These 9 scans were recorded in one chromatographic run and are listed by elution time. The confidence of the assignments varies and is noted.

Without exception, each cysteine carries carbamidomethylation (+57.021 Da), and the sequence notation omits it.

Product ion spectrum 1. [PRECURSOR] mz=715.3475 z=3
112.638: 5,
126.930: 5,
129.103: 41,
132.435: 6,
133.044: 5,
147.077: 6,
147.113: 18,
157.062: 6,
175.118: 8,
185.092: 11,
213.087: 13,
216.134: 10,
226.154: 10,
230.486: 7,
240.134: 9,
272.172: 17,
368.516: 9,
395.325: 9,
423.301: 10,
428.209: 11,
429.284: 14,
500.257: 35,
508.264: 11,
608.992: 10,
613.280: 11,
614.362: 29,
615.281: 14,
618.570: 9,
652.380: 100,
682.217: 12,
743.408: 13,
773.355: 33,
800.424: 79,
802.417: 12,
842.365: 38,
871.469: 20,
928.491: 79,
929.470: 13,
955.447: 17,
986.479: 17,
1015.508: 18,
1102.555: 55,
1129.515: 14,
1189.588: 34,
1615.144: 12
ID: DPSKN(deam)QGGGLSSSGAGEGQGPKK [likely]; alternatively DPSKNQ(deam)GGGLSSSGAGEGQGPKK [unlikely]
Annotation for the first candidate: 129.103 [y1-H2O], 147.113 [y1], 185.092 [a2], 213.087 [b2], 216.134 [int SK], 226.154 [int PK], 428.209 [b4], 429.284 [y4], 508.264 [y11 2+], 614.362 [y6], 743.408 [y7], 800.424 [y8], 842.365 [b9], 871.469 [y9], 928.491 [y10], 955.447 [b10], 1015.508 [y11], 1102.555 [y12], 1129.515 [b12], 1189.588 [y13]

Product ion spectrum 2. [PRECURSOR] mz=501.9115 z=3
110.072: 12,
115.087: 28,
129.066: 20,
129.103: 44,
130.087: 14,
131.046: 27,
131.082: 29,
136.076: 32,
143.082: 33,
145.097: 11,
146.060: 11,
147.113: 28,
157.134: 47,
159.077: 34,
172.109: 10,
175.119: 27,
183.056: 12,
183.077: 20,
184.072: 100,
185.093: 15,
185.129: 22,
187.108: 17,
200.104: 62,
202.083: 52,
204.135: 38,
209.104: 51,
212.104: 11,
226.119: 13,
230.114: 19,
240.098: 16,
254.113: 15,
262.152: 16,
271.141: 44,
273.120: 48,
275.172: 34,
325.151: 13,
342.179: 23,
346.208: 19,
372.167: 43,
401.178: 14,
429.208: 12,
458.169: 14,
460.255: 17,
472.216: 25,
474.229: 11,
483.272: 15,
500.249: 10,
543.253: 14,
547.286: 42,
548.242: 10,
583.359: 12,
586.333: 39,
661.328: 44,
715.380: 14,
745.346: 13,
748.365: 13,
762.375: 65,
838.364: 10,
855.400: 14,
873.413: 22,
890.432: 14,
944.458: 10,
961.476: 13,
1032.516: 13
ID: (carb)-SAAQAAAQTNSNAAGK [confident]
Calculated monoisotopic mass: 1502.7073 Da
Annotation: 115.087 [int AA-CO], 129.066 [int AG], 129.103 [y1-H2O], 130.087 [y1-NH3], 131.046 [b1], 143.082 [int AA], 147.113 [y1], 172.109 [int AQ-CO], 184.072 [b2-H2O], 187.108 [y2-NH3], 200.104 [int AQ], 202.083 [b2], 204.135 [y2], 212.104 [int QT-H2O], 230.114 [int QT], 271.141 [int AAQ], 273.120 [b3], 275.172 [y3], 342.179 [int AAQA], 346.208 [y4], 401.178 [b4], 460.255 [y5], 472.216 [b5], 543.253 [b6], 547.286 [y6], 661.328 [y7], 745.346 [y8-NH3], 762.375 [y8], 873.413 [y9-NH3], 890.432 [y9], 961.476 [y10], 1032.516 [y11]

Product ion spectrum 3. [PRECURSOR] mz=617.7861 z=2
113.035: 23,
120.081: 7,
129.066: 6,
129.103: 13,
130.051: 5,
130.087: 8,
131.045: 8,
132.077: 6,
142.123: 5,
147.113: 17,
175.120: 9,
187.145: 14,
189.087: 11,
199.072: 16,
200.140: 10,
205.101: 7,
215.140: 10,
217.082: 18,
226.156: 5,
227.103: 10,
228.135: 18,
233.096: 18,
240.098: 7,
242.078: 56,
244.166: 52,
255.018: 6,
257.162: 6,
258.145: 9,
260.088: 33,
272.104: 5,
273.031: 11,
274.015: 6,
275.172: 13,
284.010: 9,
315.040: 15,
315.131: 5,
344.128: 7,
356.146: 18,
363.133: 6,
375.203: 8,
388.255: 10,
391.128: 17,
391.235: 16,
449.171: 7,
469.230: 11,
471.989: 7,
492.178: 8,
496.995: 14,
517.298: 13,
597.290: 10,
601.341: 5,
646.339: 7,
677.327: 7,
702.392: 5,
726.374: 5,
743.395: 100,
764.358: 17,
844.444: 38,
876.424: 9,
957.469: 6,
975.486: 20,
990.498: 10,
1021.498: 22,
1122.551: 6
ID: (carb)-SEMTPEELQK [confident]
Calculated monoisotopic mass: 1233.5547 Da
Annotation: 129.103 [y1-H2O], 130.087 [y1-NH3], 131.045 [b1], 147.113 [y1], 205.101 [int MT-CO], 227.103 [int PE], 233.096 [int MT], 242.078 [b2-H2O], 257.162 [y2-H2O], 258.145 [y2-NH3], 260.088 [b2], 275.172 [y2], 356.146 [int PEE], 363.133 [a3], 388.255 [y3], 391.128 [b3], 469.230 [int PEEL], 492.178 [b4], 517.298 [y4], 597.290 [int PEELQ], 646.339 [y5], 726.374 [y6-NH3], 743.395 [y6], 844.444 [y7], 957.469 [y8-H2O], 975.486 [y8]

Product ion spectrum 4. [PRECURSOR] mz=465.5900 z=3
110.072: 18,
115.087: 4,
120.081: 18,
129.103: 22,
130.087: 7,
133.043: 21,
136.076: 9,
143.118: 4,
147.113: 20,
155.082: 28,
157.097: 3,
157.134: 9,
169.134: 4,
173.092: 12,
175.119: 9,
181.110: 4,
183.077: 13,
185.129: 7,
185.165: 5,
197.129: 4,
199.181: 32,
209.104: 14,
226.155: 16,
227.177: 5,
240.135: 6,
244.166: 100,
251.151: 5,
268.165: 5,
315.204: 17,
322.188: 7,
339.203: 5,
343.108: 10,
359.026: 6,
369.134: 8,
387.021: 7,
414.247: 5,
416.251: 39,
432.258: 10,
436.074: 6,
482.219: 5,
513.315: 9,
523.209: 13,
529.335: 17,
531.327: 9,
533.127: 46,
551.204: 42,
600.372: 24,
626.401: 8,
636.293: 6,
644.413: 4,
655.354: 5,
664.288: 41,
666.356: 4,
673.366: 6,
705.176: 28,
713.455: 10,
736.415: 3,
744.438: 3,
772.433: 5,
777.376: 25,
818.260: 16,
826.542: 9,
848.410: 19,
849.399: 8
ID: EACAHLLAITAPK [confident]
Calculated monoisotopic mass: 1393.7388 Da
Annotation: 110.072 [imm H], 129.103 [y1-H2O], 130.087 [y1-NH3], 133.043 [imm C(cam)], 147.113 [y1], 157.134 [int LA-CO], 173.092 [a2], 181.110 [int AH-CO], 183.077 [b2-H2O], 185.129 [int LA], 199.181 [int LL-CO], 209.104 [int AH], 226.155 [y2-H2O], 227.177 [int LL], 244.166 [y2], 251.151 [int HL], 315.204 [y3], 322.188 [int AHL], 343.108 [b3-H2O], 369.134 [int CAH], 416.251 [y4], 482.219 [int CAHL], 529.335 [y5], 551.204 [b5-H2O], 600.372 [y6], 664.288 [b6-H2O], 713.455 [y7], 777.376 [b7-H2O], 826.542 [y8], 848.410 [b8-H2O]

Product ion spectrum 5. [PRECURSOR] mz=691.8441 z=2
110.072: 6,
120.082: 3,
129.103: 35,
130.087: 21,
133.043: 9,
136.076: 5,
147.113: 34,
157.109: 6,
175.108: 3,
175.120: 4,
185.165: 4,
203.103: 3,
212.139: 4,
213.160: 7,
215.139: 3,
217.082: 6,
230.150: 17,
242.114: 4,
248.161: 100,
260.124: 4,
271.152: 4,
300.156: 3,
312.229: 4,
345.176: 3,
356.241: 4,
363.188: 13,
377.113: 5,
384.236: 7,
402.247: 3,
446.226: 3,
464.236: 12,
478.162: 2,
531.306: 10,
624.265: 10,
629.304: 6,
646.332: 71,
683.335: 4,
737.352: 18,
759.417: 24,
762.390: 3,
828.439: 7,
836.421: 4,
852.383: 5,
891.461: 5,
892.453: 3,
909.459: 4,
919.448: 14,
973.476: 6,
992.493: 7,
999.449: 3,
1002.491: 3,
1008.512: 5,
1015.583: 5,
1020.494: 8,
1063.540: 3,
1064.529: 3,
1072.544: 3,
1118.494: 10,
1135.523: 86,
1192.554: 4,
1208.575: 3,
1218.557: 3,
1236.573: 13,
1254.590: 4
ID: RNIFDLCTDTK [confident]
Calculated monoisotopic mass: 1381.6660 Da
Annotation: 120.082 [imm F], 129.103 [y1-H2O], 130.087 [y1-NH3], 133.043 [imm C(cam)], 147.113 [y1], 217.082 [int TD], 230.150 [y2-H2O], 248.161 [y2], 271.152 [b2], 345.176 [y3-H2O], 356.241 [a3], 363.188 [y3], 377.113 [int CTD], 384.236 [b3], 446.226 [y4-H2O], 464.236 [y4], 478.162 [int CTDT], 531.306 [b4], 624.265 [y5], 629.304 [b5-NH3], 646.332 [b5], 683.335 [precursor-NH3 2+], 737.352 [y6], 759.417 [b6], 852.383 [y7], 919.448 [b7], 999.449 [y8], 1002.491 [b8-H2O], 1020.494 [b8], 1118.494 [b9-NH3], 1135.523 [b9], 1208.575 [y10-H2O], 1218.557 [b10-H2O], 1236.573 [b10]

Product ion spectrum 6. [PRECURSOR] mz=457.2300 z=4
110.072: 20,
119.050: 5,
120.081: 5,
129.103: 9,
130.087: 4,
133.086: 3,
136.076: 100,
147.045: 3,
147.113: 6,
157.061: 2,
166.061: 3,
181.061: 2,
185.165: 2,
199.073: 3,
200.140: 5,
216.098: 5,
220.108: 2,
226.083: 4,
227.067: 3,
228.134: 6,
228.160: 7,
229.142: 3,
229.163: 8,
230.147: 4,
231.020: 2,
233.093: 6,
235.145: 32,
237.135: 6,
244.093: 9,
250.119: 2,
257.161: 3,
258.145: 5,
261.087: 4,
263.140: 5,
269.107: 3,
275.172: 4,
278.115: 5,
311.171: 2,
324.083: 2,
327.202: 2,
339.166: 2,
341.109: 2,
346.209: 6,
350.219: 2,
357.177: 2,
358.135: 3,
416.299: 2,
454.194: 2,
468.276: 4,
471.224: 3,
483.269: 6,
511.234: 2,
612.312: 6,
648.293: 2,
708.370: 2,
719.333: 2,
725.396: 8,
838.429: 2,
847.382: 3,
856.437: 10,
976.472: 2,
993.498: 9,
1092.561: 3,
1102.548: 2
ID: VYN(deam)ENLVHMIEHAQK [possible]; alternatively VYNEN(deam)LVHMIEHAQK [possible]
Annotation for the first candidate: 110.072 [imm H], 129.103 [y1-H2O], 130.087 [y1-NH3], 136.076 [imm Y], 147.113 [y1], 200.140 [int NL-CO], 216.098 [int EN-CO], 226.083 [int EN-H2O], 228.134 [int NL], 235.145 [a2], 237.135 [int VH], 244.093 [int EN], 257.161 [y2-H2O], 258.145 [y2-NH3], 263.140 [b2], 269.107 [int HM], 275.172 [y2], 327.202 [int NLV], 339.166 [int ENL-H2O], 346.209 [y3], 350.219 [int LVH], 357.177 [int ENL], 483.269 [y4], 511.234 [int HMIE], 612.312 [y5], 708.370 [y6-NH3], 725.396 [y6], 838.429 [y7-H2O], 856.437 [y7], 976.472 [y8-NH3], 993.498 [y8], 1092.561 [y9]

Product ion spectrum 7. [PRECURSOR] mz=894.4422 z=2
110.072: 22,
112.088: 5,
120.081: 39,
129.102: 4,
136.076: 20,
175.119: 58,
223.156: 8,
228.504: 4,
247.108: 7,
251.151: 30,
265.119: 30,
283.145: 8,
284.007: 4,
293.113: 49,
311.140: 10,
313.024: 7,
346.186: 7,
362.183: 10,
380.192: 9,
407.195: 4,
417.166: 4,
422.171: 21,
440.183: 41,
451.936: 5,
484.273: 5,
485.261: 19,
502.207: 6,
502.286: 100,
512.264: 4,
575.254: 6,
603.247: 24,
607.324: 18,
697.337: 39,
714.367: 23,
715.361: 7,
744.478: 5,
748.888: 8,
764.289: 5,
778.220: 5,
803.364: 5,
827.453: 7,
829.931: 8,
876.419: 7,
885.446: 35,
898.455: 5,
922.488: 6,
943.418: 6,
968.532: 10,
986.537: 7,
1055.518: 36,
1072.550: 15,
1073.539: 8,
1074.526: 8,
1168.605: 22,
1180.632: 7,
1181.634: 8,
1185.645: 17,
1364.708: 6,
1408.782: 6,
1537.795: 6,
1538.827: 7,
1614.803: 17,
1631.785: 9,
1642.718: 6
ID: EYFYISSAIPDNGRR [confident]
Calculated monoisotopic mass: 1786.8638 Da
Annotation: 112.088 [imm R-NH3], 120.081 [imm F], 136.076 [imm Y], 175.119 [y1], 265.119 [a2], 283.145 [int YF-CO], 293.113 [b2], 311.140 [int YF], 422.171 [b3-H2O], 440.183 [b3], 484.273 [y4-H2O], 485.261 [y4-NH3], 502.286 [y4], 575.254 [a4], 603.247 [b4], 697.337 [y6-NH3], 714.367 [y6], 803.364 [b6], 827.453 [y7], 943.418 [b8-H2O], 1055.518 [y10-NH3], 1072.550 [y10], 1074.526 [b9], 1168.605 [y11-NH3], 1185.645 [y11]

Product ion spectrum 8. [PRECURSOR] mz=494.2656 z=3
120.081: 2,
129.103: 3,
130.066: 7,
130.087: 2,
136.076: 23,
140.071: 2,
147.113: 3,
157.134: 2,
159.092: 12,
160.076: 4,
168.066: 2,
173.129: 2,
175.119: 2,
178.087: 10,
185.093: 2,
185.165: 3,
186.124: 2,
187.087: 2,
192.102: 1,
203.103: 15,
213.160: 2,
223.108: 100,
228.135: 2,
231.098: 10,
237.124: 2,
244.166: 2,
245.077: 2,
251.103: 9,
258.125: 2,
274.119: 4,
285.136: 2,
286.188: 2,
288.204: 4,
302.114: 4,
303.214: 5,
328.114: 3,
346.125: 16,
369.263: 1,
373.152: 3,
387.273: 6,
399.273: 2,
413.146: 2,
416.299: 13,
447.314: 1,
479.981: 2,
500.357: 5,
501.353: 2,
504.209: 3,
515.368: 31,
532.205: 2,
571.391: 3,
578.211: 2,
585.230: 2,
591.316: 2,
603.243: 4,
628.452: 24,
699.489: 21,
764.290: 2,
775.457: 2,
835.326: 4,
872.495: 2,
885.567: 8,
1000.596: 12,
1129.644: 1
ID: SYTEDWAIVIRK [confident]
Calculated monoisotopic mass: 1479.7722 Da
Annotation: 129.103 [y1-H2O], 130.087 [y1-NH3], 136.076 [imm Y], 147.113 [y1], 159.092 [imm W], 185.165 [int IV-CO], 203.103 [int TE-CO], 213.160 [int IV], 223.108 [a2], 231.098 [int TE], 245.077 [int ED], 251.103 [b2], 258.125 [int WA], 274.119 [int DW-CO], 286.188 [y2-NH3], 302.114 [int DW], 303.214 [y2], 328.114 [int TED-H2O], 346.125 [int TED], 369.263 [int VIR], 373.152 [int DWA], 399.273 [y3-NH3], 416.299 [y3], 515.368 [y4], 532.205 [int TEDW], 578.211 [b5-H2O], 628.452 [y5], 699.489 [y6], 764.290 [b6-H2O], 835.326 [b7-H2O], 885.567 [y7], 1000.596 [y8], 1129.644 [y9]

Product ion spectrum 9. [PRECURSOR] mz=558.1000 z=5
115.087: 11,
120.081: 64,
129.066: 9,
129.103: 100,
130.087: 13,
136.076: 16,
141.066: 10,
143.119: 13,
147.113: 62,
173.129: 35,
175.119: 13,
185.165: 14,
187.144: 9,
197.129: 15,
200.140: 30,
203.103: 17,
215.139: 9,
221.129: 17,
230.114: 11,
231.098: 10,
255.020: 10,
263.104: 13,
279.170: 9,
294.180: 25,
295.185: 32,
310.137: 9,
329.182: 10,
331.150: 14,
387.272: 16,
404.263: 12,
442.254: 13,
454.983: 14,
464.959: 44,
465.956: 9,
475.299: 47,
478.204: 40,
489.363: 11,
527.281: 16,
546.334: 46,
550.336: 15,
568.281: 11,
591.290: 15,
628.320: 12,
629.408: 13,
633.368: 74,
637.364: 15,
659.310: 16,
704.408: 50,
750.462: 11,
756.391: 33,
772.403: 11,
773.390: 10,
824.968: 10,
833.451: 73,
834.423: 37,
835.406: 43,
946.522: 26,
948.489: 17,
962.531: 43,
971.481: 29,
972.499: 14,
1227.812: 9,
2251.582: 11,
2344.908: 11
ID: AKEPTTQITEEVRDQLLEASAATRK isolated at M+1 [probable]; alternatively AKEPTTQITEEVRDQ(deam)LLEASAATRK [unlikely]
Calculated monoisotopic mass: 2784.4618 Da
Annotation for the first candidate: 129.103 [y1-H2O], 130.087 [y1-NH3], 147.113 [y1], 200.140 [b2], 230.114 [int ASA], 329.182 [b3], 404.263 [y3], 475.299 [y4], 527.281 [b5], 546.334 [y5], 628.320 [b6], 633.368 [y6], 704.408 [y7], 756.391 [b7], 833.451 [y8], 946.522 [y9]

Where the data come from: Species sampled: Homo sapiens. The sample: strain: HEK293T; material: cells; method: Q Exactive, data-dependent MS/MS. The protease here was trypsin. How were the ions fragmented? By HCD.